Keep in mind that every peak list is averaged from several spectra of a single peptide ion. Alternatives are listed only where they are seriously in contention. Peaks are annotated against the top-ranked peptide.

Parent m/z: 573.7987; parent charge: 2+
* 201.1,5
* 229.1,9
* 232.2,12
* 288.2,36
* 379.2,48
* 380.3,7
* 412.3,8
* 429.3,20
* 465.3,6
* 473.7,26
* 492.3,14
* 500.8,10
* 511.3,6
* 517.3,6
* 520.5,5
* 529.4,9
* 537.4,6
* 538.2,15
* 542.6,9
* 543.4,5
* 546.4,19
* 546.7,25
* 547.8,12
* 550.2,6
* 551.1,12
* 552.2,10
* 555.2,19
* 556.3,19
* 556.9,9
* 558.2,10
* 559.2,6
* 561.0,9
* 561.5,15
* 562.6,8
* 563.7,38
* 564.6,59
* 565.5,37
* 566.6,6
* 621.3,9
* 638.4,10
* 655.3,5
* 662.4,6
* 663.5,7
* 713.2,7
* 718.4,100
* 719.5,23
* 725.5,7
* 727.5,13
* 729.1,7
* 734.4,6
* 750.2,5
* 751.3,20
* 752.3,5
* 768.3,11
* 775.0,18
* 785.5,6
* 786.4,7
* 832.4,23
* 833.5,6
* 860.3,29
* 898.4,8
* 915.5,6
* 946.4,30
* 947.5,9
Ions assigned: 232.2 (y_2 +GR), 379.2 (y_3 +F), 492.3 (y_4 +I), 621.3 (y_5 +E), 718.4 (y_6 +P), 832.4 (y_7 +N), 946.4 (y_8 +N), 473.7 (y_8^2), 201.1 (b_2 +SL), 429.3 (b_4 +NN), 655.3 (b_6 +PE), 768.3 (b_7 +I), 915.5 (b_8 +F), 412.3 (b_4-NH3), 751.3 (b_7-NH3), 898.4 (b_8-NH3), 564.6 (prec-H2O^2), 380.3 (y_3 13C), 719.5 (y_6 13C), 752.3 (b_7-NH3 13C), 833.5 (y_7 13C), 947.5 (y_8 13C)
Matches:
* SLNNPEIFGR | high, 99%
Chemical formula: C50H79N15O16
Cleavages seen: 7 of 9
Source protein: Nucleoporin nup44 (nup44, O42963)
Species: Schizosaccharomyces pombe
Residues whose order the peaks leave open: S1-L2, G9-R10

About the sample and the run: Species of origin: Schizosaccharomyces pombe. The peptide ions were fragmented by CID. Low-resolution MS/MS; allow 0.5 m/z on fragment masses.